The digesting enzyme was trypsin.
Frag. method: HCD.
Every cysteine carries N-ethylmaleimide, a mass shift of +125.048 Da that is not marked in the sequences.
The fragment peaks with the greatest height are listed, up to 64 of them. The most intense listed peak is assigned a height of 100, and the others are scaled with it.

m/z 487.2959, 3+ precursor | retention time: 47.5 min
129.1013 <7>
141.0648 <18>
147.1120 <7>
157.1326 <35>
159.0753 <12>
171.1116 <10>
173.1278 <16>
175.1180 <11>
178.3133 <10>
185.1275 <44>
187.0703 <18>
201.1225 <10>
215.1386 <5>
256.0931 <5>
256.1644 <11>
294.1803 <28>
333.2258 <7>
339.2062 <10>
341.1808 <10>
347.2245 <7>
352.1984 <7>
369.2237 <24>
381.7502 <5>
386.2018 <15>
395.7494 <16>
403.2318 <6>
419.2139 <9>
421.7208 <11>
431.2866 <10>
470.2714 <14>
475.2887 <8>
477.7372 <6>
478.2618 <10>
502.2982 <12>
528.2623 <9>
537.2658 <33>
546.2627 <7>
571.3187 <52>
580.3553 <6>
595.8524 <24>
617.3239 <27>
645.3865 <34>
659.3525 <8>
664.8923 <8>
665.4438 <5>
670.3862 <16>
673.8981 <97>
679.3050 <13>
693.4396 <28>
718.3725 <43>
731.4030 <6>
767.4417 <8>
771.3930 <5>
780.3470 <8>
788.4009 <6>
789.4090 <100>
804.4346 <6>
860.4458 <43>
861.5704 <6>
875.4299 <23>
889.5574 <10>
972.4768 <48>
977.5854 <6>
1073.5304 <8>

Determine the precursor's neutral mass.
1458.866 Da. Working: subtract the proton mass 1.00728 from the m/z, then multiply by 3.

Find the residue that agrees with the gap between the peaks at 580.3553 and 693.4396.
A difference of 113.0843 is observed; it matches leucine or isoleucine (L/I), residue mass 113.0841.

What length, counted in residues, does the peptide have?
The peptide is 14 residues long.

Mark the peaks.
175.1180	y1
369.2237	y3
470.2714	y4
571.3187	y5
670.3862	y6
767.4417	y7
595.8524	y11++
645.3865	y12++
673.8981	y13++
171.1116	b2
580.3553	b6
693.4396	b7
347.2245	b7++
395.7494	b8++
889.5574	b9
352.1984	y3-NH3
664.8923	y13-H2O++
665.4438	a7
861.5704	a9

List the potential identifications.
LGVGRPLPVTTPPR
Confidence: firm, 99%
Looks chimeric with: ADSLTPSELHDFK, charge 3, m/z 487.24; its peaks: y1 147.1120, b2 187.0703, y2 294.1803, y4 546.2627, y5 659.3525, y7 875.4299, y8 972.4768, y9 1073.5304